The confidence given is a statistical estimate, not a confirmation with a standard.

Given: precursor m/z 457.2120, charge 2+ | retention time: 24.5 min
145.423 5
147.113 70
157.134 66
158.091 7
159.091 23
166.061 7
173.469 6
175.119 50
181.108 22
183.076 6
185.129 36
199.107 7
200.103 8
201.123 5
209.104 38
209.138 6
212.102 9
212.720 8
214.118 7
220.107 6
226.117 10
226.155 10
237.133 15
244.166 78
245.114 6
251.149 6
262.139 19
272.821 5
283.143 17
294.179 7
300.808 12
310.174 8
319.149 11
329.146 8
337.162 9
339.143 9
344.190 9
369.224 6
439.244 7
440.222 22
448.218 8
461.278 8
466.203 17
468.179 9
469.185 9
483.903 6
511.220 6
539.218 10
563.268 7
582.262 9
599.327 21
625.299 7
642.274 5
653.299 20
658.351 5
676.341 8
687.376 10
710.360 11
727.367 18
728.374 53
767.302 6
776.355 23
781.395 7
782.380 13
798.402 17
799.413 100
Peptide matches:
  HAQEWDK: 99%
PTMs: none | Precursor mass error: +0.5 ppm | Cleavages seen: 6 of 6 | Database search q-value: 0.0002 | Species: Rattus norvegicus
Fragment assignments: 147.113 y1, 262.139 y2, 448.218 y3, 776.355 y6, 209.104 b2, 337.162 b3, 466.203 b4, 767.302 b6, 245.114 y2-NH3, 319.149 b3-H2O, 181.108 a2, 329.146 int AQE, 159.091 Imm-W

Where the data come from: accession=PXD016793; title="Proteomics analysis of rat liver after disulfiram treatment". Source species: Rattus norvegicus. Sample details: strain: Sprague-Dawley; material: liver; treatment: none (standard diet alone); dose: 0 mg/kg body weight; medium: standard diet; time: 12 weeks. The protease used was trypsin. Instrument: Q Exactive (fragmentation by HCD).